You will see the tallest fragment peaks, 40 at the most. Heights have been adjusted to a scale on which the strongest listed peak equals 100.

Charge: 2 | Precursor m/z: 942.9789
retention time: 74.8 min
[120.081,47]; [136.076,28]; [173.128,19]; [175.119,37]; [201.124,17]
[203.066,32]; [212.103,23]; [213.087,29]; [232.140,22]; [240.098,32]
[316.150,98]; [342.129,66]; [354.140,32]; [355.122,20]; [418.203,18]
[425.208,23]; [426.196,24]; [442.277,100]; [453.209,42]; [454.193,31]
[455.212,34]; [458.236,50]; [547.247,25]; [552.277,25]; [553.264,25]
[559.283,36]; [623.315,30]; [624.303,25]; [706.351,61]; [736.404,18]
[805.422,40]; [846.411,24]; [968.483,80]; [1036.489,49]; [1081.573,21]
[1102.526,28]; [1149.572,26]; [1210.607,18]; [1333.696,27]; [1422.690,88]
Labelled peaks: -
Possible sequences: none found
Neutral mass: 1883.943 Da

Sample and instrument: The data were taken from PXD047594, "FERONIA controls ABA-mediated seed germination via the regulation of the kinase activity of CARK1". The specimen is from Arabidopsis thaliana. Proteins were cut into peptides with trypsin. Fragment spectra were generated by HCD and measured on Q Exactive HF.